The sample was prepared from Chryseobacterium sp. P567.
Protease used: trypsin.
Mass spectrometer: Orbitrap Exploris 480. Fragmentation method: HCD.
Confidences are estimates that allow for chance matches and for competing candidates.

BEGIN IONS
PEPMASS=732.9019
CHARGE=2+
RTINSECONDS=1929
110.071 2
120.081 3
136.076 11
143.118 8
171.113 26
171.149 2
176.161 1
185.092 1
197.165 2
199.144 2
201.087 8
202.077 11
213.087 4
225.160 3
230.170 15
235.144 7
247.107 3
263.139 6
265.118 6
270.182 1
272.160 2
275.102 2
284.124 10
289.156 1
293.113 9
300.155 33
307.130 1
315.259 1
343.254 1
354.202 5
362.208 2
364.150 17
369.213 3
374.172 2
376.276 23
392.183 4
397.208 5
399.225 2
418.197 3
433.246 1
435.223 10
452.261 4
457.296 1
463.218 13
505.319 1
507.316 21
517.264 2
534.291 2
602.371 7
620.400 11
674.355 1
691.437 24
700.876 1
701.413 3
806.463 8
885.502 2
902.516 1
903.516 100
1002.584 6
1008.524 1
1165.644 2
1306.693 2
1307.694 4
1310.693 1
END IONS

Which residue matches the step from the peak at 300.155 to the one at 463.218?
The residue matching the gap of 163.063 is tyrosine (Y), residue mass 163.063.

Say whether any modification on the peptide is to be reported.
Yes. Modification(s): a TMT 6/10/11-plex tag on K11.

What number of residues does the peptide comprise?
It has 11 residues.

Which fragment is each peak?
376.276	y1
507.316	y2
620.400	y3
691.437	y4
806.463	y5
903.516	y6
452.261	y6++
1002.584	y7
1165.644	y8
171.113	b2
300.155	b3
463.218	b4
885.502	y6-H2O
143.118	a2
272.160	a3
435.223	a4
185.092	internal-PD-CO
201.087	internal-AE
213.087	internal-PD
235.144	internal-YV-CO
263.139	internal-YV
265.118	internal-EY-CO
275.102	internal-EY-H2O
284.124	internal-PDA
293.113	internal-EY
364.150	internal-AEY
374.172	internal-EYV-H2O
392.183	internal-EYV
397.208	internal-PDAL
136.076	imm. Y
230.170	tag ion

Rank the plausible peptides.
  VAEYVPDALMK[TMT6plex] (confidence 0.99)

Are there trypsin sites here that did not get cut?
Missed cleavages: none.